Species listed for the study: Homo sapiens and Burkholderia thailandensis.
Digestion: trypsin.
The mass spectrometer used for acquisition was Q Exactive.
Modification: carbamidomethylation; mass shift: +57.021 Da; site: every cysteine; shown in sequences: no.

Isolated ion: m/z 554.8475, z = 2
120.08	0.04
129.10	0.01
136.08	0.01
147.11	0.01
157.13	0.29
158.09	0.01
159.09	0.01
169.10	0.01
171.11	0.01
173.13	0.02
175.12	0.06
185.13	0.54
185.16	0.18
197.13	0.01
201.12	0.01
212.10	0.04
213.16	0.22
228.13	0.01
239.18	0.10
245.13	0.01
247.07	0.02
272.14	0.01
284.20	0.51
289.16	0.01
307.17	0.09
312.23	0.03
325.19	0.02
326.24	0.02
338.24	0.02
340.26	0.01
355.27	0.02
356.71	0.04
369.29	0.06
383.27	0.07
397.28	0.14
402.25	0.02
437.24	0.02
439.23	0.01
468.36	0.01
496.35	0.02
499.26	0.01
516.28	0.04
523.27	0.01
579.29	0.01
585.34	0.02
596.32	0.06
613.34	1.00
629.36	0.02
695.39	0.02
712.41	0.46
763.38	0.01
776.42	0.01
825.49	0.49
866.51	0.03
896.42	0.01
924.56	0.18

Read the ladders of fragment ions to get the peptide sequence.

A neutral mass of 1107.680 Da follows from the precursor at m/z 554.8475 with charge 2+.

The y-ion series, read from the C-terminus, with a start of 19.018 (water plus a proton):
y1 175.12: +156.10 = R
y2 289.16: +114.04 = N
y3 402.25: +113.09 = L/I
y5 613.34: +211.09 = perhaps N + P (order unknown)
y6 712.41: +99.07 = V
y7 825.49: +113.08 = L/I
y8 924.56: +99.07 = V
MH+ exceeds the last y ion by 184.13, corresponding to perhaps A + L/I (order unknown)

With a proton (1.007) as the starting point, the b ladder from the N-terminus reads:
b2 185.13: +184.12 = perhaps A + L/I (order unknown)
b3 284.20: +99.07 = V
b4 397.28: +113.08 = L/I
b5 496.35: +99.07 = V

Putting the steps together: [184.12]VLV[211.09]LNR. This is not a full sequence. Read L as L or I.

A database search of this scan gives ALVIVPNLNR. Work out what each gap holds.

184.12 = AL (calculated 184.121)
211.09 = PN (calculated 211.096)
The whole peptide comes to 1107.676 Da, against 1107.680 measured.

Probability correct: 0.99
Matched peaks: y5 = 613.34 | b2 = 185.13 | b3 = 284.20 | y7 = 825.49 | y6 = 712.41 | a2 = 157.13 | int. LV = 213.16 | y8 = 924.56 | int. LV-CO = 185.16 | b4 = 397.28 | y5^2 = 307.17 | y1 = 175.12 | a4 = 369.29 | y5-NH3 = 596.32 | y6^2 = 356.71 | int. PN = 212.10 | int. VIV = 312.23 | int. PNL = 325.19 | y3 = 402.25 | y6-NH3 = 695.39 | int. LVI = 326.24 | b5 = 496.35 | a5 = 468.36 | int. PNLN = 439.23 | int. NL = 228.13 | int. VP = 197.13 | y4-NH3 = 499.26 | y1-NH3 = 158.09 | y2 = 289.16 | y2-NH3 = 272.14